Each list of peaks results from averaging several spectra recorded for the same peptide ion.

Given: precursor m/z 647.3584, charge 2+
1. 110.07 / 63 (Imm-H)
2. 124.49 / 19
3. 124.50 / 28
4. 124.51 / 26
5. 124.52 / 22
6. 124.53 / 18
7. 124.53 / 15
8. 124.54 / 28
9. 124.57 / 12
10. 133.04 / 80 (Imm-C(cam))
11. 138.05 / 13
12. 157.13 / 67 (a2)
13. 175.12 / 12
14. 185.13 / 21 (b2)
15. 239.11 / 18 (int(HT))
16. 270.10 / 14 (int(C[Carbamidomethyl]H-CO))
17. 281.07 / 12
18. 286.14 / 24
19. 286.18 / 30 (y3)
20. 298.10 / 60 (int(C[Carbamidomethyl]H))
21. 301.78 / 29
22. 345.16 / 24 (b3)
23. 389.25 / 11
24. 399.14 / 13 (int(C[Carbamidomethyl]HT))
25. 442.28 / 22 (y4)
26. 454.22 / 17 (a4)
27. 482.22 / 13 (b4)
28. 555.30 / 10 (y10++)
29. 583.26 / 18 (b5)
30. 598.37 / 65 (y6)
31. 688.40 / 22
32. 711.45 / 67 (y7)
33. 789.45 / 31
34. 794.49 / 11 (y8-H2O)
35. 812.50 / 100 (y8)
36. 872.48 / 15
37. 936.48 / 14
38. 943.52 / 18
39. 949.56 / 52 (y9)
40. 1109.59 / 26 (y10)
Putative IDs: {"AIC[Carbamidomethyl]HTLGVRPGL": "99%"}
Chemical formula: C56H96N18O15S | Protein match: 5,10-methylenetetrahydrofolate reductase (metF, P0AEZ1) | Residues: 285-296 | Protein's organism: Escherichia coli | Order not fixed by the main ion series: A1-I2, G7-V8, P10-L12

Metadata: This sample is of Escherichia coli origin. Fragmentation by HCD.